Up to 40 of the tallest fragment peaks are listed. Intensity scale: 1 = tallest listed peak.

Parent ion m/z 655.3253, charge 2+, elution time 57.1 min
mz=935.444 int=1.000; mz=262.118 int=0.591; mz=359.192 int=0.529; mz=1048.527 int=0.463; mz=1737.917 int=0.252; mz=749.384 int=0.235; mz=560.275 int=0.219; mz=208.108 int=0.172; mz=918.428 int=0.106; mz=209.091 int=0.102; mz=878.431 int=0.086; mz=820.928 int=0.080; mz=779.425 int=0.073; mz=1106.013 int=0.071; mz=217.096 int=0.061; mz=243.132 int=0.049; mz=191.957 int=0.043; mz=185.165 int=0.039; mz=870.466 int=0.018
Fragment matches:
ion	m/z
y3	359.192
y7	749.384
y8	878.431
y9	935.444
b2	262.118
b10	1048.527
y9-NH3	918.428
Match: FNIGEGSFVPDK
Match probability: 99%
Precursor error: +0.8 ppm
Matched intensity: 72%
Cleavages seen: 6 of 11
Observed mass: 1308.636 Da
Residues whose order the peaks leave open: F1-N2, G6-V9, D11-K12

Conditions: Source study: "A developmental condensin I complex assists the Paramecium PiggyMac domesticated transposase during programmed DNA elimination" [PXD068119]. Taxonomy: Paramecium tetraurelia. The study asks how the Paramecium PiggyMac (Pgm) domesticated transposase and its PgmL partners are targeted during programmed DNA elimination. Proximity labelling proteomes of Pgm and PgmL4a revealed condensin I subunits, and immunoprecipitations of a developmental condensin tested its physical links to the cleavage machinery. The proteins were cleaved with trypsin. Measured on timsTOF Pro 2.